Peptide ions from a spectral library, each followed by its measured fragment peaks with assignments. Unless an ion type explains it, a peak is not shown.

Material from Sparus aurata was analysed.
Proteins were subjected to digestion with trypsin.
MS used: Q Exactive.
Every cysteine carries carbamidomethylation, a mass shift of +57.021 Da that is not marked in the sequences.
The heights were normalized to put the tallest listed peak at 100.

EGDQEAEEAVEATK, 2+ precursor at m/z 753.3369
129.10	98	y1-H2O
130.09	49	y1-NH3
147.11	100	y1
248.16	37	y2
284.09	28	b3-H2O
448.24	22	y4
547.31	19	y5
618.34	21	y6
747.38	30	y7
876.43	32	y8
947.46	51	y9
Certainty: 0.99